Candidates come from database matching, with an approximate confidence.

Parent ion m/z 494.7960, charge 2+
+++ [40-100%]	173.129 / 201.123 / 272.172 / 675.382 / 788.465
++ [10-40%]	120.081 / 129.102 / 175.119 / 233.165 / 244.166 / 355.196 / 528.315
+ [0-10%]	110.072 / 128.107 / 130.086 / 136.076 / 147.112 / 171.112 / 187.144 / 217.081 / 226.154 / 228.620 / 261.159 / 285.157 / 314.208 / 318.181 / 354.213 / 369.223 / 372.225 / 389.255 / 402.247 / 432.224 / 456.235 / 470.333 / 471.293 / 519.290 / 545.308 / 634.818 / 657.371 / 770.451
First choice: TVLFGVQPK
Reliability: near certain, 99%
Close rivals: -
Explained intensity: 76%
Cleavages seen: 7 of 8
Measured neutral mass: 987.577 Da
Fragment ions:
* 120.081 = imm(F)
* 129.102 = y(1)-H2O
* 130.086 = y(1)-NH3
* 147.112 = y(1)
* 173.129 = a(2)
* 201.123 = b(2)
* 226.154 = y(2)-H2O
* 233.165 = internal LF-CO
* 244.166 = y(2)
* 261.159 = internal LF
* 285.157 = internal GVQ
* 314.208 = b(3)
* 318.181 = internal LFG
* 354.213 = y(3)-H2O
* 355.196 = y(3)-NH3
* 372.225 = y(3)
* 432.224 = internal FGVQ
* 471.293 = y(4)
* 528.315 = y(5)
* 675.382 = y(6)
* 788.465 = y(7)

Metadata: Organism: Homo sapiens. Proteins were subjected to digestion with trypsin. Fragmentation type: HCD.